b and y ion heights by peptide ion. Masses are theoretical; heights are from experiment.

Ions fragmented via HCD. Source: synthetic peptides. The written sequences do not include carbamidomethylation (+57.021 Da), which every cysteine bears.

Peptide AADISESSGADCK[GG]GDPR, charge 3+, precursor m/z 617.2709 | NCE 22
143.08(14)[b2]  258.11(32)[b3]  272.17(73)[y2]  371.19(13)[b4]  423.70(1)[y6²⁺]  444.22(4)[y4]  458.22(6)[b5]  545.24(4)[y9²⁺]
587.27(3)[b6]  588.76(5)[y10²⁺]  632.27(15)[y11²⁺]  674.30(2)[b7]  696.79(15)[y12²⁺]  703.80(1)[b13²⁺]  740.31(100)[y13²⁺]  789.82(18)[b15²⁺]
796.85(22)[y14²⁺]  846.39(2)[y6]  854.37(58)[y15²⁺]  889.39(1)[b10]  889.88(6)[y16²⁺]  961.42(2)[y7]  1004.42(1)[b11]  1089.47(2)[y9]
1176.51(1)[y10]  1263.54(1)[y11]

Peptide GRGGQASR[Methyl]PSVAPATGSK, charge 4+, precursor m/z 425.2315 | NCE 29
147.11(6)[y1]  214.13(1)[b2]  234.14(4)[y2]  280.66(53)[y6²⁺]  291.17(12)[y3]  316.17(4)[y7²⁺]  392.21(29)[y4]  392.71(4)[b8²⁺]
456.23(3)[b5]  463.25(31)[y5]  484.75(62)[b10²⁺]  534.29(100)[b11²⁺]  560.30(74)[y6]  569.81(86)[b12²⁺]  586.33(7)[y12²⁺]  621.84(7)[y13²⁺]
631.34(5)[y7]  653.85(4)[b14²⁺]

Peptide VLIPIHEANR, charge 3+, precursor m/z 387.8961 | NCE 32
175.12(13)[y1]  213.16(25)[b2]  289.16(2)[y2]  313.65(100)[y5²⁺]  360.20(22)[y3]  370.20(14)[y6²⁺]  418.72(64)[y7²⁺]  475.26(7)[y8²⁺]
489.24(46)[y4]  626.30(84)[y5]  739.38(25)[y6]  836.44(39)[y7]

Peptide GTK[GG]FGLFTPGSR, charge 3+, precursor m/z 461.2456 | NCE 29
159.08(3)[b2]  175.12(7)[y1]  208.62(32)[y4²⁺]  259.14(7)[y5²⁺]  319.17(13)[y3]  401.21(5)[b3]  416.23(100)[y4]  517.27(23)[y5]
548.28(3)[b4]  605.30(4)[b5]  664.34(13)[y6]  718.39(15)[b6]  865.46(8)[b7]  966.50(1)[b8]

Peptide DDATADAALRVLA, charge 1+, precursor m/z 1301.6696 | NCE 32
302.10(4)[b3]  403.15(5)[b4]  458.31(5)[y4]  474.18(2)[b5]  571.39(4)[y5]  589.21(6)[b6]  642.43(8)[y6]  660.25(11)[b7]
713.47(100)[y7]  731.28(10)[b8]  828.49(4)[y8]  844.37(3)[b9]  1000.47(12)[b10]  1071.62(68)[y11]  1099.54(3)[b11]  1186.64(31)[y12]
1212.62(5)[b12]

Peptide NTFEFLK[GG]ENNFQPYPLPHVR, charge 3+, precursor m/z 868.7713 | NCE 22
216.10(12)[b2]  359.72(9)[y6²⁺]  363.17(8)[b3]  489.78(42)[y8²⁺]  492.21(14)[b4]  508.30(12)[y4]  553.81(6)[y9²⁺]  627.34(4)[y10²⁺]
639.28(9)[b5]  676.32(4)[b10²⁺]  684.36(4)[y11²⁺]  718.44(41)[y6]  749.85(12)[b11²⁺]  752.36(11)[b6]  805.91(21)[y13²⁺]  813.88(20)[b12²⁺]
881.50(6)[y7]  926.98(19)[y14²⁺]  978.55(100)[y8]  983.52(24)[y15²⁺]  994.50(10)[b7]  1057.05(37)[y16²⁺]  1106.61(9)[y9]  1121.57(34)[y17²⁺]
1195.11(45)[y18²⁺]  1498.70(6)[b11]  1626.75(7)[b12]

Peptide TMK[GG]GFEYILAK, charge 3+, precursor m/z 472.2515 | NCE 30
147.11(57)[y1]  218.15(72)[y2]  233.10(23)[b2]  304.19(8)[y5²⁺]  331.23(100)[y3]  444.32(58)[y4]  475.23(12)[b3]  591.83(27)[y9²⁺]
607.38(79)[y5]  679.32(14)[b5]  736.42(41)[y6]  808.37(18)[b6]  883.49(9)[y7]  940.51(22)[y8]  971.43(9)[b7]

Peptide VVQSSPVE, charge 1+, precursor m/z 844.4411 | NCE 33
199.14(19)[b2]  247.13(12)[y2]  327.20(45)[b3]  344.18(100)[y3]  414.23(10)[b4]  431.21(21)[y4]  501.27(8)[b5]  598.32(3)[b6]
646.30(3)[y6]

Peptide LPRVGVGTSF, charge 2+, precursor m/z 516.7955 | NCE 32
166.09(100)[y1]  211.14(3)[b2]  253.12(97)[y2]  311.71(1)[b6²⁺]  340.22(2)[b7²⁺]  354.17(3)[y3]  367.25(8)[b3]  390.74(3)[b8²⁺]
411.19(1)[y4]  434.26(2)[b9²⁺]  460.25(12)[y9²⁺]  466.31(5)[b4]  523.34(9)[b5]  622.40(36)[b6]  666.35(1)[y7]  679.42(42)[b7]
780.47(75)[b8]  822.45(13)[y8]  867.50(45)[b9]  919.50(38)[y9]

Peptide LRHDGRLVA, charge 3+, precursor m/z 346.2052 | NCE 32
189.12(3)[y2]  204.13(27)[b3²⁺]  261.64(26)[b4²⁺]  270.19(33)[b2]  302.21(1)[y3]  368.20(94)[b6²⁺]  384.21(3)[y7²⁺]  407.25(27)[b3]
424.75(14)[b7²⁺]  458.31(2)[y4]  462.26(14)[y8²⁺]  474.28(4)[b8²⁺]  515.33(100)[y5]  522.28(9)[b4]  579.30(2)[b5]  630.36(28)[y6]
767.42(2)[y7]

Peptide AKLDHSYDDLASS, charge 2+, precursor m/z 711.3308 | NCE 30
106.05(15)[y1]  193.08(85)[y2]  200.14(11)[b2]  264.12(11)[y3]  313.22(4)[b3]  377.20(2)[y4]  428.25(6)[b4]  465.72(4)[b8²⁺]
523.23(94)[b9²⁺]  565.31(15)[b5]  579.77(100)[b10²⁺]  615.29(82)[b11²⁺]  652.34(7)[b6]  658.81(36)[b12²⁺]  815.40(6)[b7]  930.43(12)[b8]
1045.46(50)[b9]  1158.54(50)[b10]  1222.52(4)[y11]  1229.58(68)[b11]

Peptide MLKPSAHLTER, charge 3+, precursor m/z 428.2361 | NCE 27
175.12(7)[y1]  245.13(6)[b2]  304.16(3)[y2]  328.18(13)[y5²⁺]  363.70(6)[y6²⁺]  383.21(8)[b7²⁺]  405.21(21)[y3]  407.21(10)[y7²⁺]
455.74(100)[y8²⁺]  518.29(26)[y4]  519.79(49)[y9²⁺]  576.33(8)[y10²⁺]  628.35(3)[b6]  655.35(9)[y5]  726.39(6)[y6]  813.42(14)[y7]
910.47(28)[y8]

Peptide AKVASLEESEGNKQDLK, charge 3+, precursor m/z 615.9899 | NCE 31
147.11(47)[y1]  200.14(74)[b2]  260.20(68)[y2]  299.21(31)[b3]  350.21(9)[b7²⁺]  370.24(14)[b4]  373.21(9)[y6²⁺]  375.22(17)[y3]
401.72(14)[y7²⁺]  457.28(7)[b5]  503.28(36)[y4]  509.76(19)[y9²⁺]  570.36(15)[b6]  574.28(9)[y10²⁺]  695.35(29)[y12²⁺]  699.40(30)[b7]
738.86(21)[y13²⁺]  745.42(20)[y6]  774.38(35)[y14²⁺]  793.89(15)[b15²⁺]  802.44(100)[y7]  823.92(69)[y15²⁺]  828.45(31)[b8]  931.48(39)[y8]
1018.52(56)[y9]  1147.56(38)[y10]  1276.60(28)[y11]

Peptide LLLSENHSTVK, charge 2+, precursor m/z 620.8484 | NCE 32
147.11(18)[y1]  227.18(100)[b2]  246.18(6)[y2]  340.26(5)[b3]  343.19(1)[y6²⁺]  347.23(5)[y3]  407.71(2)[y7²⁺]  427.29(1)[b4]
434.26(15)[y4]  451.22(27)[y8²⁺]  507.76(48)[y9²⁺]  564.31(16)[y10²⁺]  571.32(12)[y5]  685.36(17)[y6]  807.44(1)[b7]  814.41(19)[y7]
894.47(2)[b8]  901.44(77)[y8]  995.52(2)[b9]  1014.52(71)[y9]  1127.61(6)[y10]